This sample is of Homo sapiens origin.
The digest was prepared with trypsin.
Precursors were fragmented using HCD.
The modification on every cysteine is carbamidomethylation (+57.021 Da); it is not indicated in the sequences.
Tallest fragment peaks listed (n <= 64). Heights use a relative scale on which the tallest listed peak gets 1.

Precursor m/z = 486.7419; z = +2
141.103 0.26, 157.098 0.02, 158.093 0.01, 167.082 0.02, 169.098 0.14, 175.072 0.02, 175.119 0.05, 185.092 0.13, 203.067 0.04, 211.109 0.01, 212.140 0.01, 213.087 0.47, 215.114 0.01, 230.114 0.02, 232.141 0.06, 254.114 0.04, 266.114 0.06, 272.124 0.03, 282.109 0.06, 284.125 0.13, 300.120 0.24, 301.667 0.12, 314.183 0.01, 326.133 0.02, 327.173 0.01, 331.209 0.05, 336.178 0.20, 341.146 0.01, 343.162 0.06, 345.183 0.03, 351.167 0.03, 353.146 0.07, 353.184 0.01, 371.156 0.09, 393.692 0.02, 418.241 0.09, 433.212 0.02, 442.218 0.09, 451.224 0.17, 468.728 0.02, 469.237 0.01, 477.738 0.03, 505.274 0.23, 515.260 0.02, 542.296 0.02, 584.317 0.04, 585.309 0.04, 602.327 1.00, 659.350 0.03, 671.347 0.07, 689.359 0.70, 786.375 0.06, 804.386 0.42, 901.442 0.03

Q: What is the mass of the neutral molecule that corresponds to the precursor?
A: 971.469 Da; that is (m/z − 1.00728) times 2.

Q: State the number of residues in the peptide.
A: Residue count: 10.

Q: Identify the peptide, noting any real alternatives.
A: APDSPSSVGR
Est. probability: 99%

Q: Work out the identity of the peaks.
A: 141.103 = a2+ | 157.098 = internal VG | 158.093 = y1-NH3+ | 167.082 = internal SP-H2O | 169.098 = b2+ | 175.072 = internal SS | 175.119 = y1+ | 185.092 = internal SP | 203.067 = internal DS | 213.087 = internal PD | 215.114 = y2-NH3+ | 232.141 = y2+ | 254.114 = internal SPS-H2O | 266.114 = b3-H2O+ | 272.124 = internal SPS | 282.109 = internal PDS-H2O | 284.125 = b3+ | 300.120 = internal PDS | 301.667 = y6++ | 314.183 = y3-NH3+ | 331.209 = y3+ | 336.178 = y7-H2O++ | 343.162 = a4+ | 345.183 = y7++ | 353.146 = b4-H2O+ | 371.156 = b4+ | 393.692 = y8-H2O++ | 418.241 = y4+ | 442.218 = y9-H2O++ | 451.224 = y9++ | 477.738 = precursor-H2O++ | 505.274 = y5+ | 584.317 = y6-H2O+ | 602.327 = y6+ | 671.347 = y7-H2O+ | 689.359 = y7+ | 786.375 = y8-H2O+ | 804.386 = y8+ | 901.442 = y9+

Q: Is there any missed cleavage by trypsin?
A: Count: 0.

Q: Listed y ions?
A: y1, y2, y3, y4, y5, y6, y7, y8 and y9.

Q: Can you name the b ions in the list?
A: b2, b3 and b4.